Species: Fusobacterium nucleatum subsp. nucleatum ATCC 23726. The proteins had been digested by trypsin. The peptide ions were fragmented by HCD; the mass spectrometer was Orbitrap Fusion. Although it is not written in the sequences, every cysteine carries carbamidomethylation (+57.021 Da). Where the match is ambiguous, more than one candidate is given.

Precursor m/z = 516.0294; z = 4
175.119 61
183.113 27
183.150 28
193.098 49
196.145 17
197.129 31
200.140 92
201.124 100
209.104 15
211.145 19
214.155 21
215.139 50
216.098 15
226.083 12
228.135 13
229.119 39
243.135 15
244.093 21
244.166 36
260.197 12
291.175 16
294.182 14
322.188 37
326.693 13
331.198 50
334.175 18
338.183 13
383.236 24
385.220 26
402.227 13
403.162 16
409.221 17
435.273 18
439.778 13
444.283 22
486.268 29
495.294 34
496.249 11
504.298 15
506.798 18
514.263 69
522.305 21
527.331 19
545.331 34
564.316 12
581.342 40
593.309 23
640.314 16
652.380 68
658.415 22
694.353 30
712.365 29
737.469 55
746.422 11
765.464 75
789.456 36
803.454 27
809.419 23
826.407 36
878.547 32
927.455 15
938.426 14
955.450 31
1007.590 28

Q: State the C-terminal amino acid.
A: K, lysine.

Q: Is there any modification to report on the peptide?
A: No modifications to list.

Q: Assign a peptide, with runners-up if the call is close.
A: DLREPTNEVEILAHISPK [99%]

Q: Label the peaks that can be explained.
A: 244.166: y(2), 331.198: y(3), 444.283: y(4), 581.342: y(5), 291.175: y(5)^2+, 652.380: y(6), 326.693: y(6)^2+, 765.464: y(7), 383.236: y(7)^2+, 878.547: y(8), 439.778: y(8)^2+, 1007.590: y(9), 504.298: y(9)^2+, 229.119: b(2), 385.220: b(3), 514.263: b(4), 712.365: b(6), 826.407: b(7), 955.450: b(8), 809.419: b(14)^2+, 564.316: y(5)-NH3, 495.294: y(9)-H2O^2+, 496.249: b(4)-H2O, 593.309: b(5)-H2O, 694.353: b(6)-H2O, 938.426: b(8)-NH3, 640.314: b(11)-NH3^2+, 201.124: a(2), 486.268: a(4), 927.455: a(8), 209.104: internal-AH, 215.139: internal-EI-CO, 216.098: internal-TN, 226.083: internal-NE-H2O, 243.135: internal-EI, 244.093: internal-NE, 322.188: internal-LAH, 338.183: internal-HIS, 409.221: internal-AHIS, 435.273: internal-ILAH

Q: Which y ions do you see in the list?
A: y2, y3, y4, y5, y6, y7, y8 and y9.